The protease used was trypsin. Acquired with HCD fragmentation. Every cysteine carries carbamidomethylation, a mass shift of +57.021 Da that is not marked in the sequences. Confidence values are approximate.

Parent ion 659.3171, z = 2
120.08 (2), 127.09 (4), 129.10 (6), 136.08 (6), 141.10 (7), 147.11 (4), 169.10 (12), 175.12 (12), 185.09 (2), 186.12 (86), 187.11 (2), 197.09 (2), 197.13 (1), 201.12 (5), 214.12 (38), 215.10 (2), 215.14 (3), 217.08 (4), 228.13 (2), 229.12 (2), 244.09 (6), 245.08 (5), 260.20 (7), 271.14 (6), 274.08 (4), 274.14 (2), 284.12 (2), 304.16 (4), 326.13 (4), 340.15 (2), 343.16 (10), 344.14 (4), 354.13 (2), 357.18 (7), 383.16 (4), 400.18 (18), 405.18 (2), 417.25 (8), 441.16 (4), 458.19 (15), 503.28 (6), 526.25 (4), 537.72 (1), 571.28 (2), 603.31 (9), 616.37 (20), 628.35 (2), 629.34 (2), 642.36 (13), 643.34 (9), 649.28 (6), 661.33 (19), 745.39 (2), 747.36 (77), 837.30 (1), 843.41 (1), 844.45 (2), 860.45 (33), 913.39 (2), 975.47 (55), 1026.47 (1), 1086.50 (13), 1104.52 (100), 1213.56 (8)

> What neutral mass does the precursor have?
The neutral mass is 1316.620 Da, from (m/z − 1.00728) × 2.

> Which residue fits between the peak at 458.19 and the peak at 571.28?
Delta = 113.09; match: leucine or isoleucine (L/I) (residue mass 113.08).

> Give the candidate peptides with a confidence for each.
{"NVEDLSGGELQ(+0.98)R": 0.99}

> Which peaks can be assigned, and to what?
1104.52 y10 | 186.12 a2 | 747.36 y7 | 975.47 y9 | 214.12 b2 | 860.45 y8 | 458.19 b4 | 1086.50 y10-18 | 175.12 y1 | 343.16 b3 | 603.31 y5 | 417.25 y3 | 357.18 internal-GGEL | 244.09 internal-GGE | 245.08 internal-ED | 201.12 internal-LS | 344.14 internal-VED | 326.13 b3-17 | 304.16 y2 | 441.16 b4-17 | 217.08 internal-ED-28 | 197.09 b2-17 | 229.12 internal-VE | 571.28 b5 | 843.41 y8-17

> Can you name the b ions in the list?
b2, b3, b4 and b5.

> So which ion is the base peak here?
m/z: 1104.52 | Ion: y10 | Description: the last 10 residues (EDLSGGELQR), charge 1+

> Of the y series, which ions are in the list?
y1, y2, y3, y5, y7, y8, y9 and y10.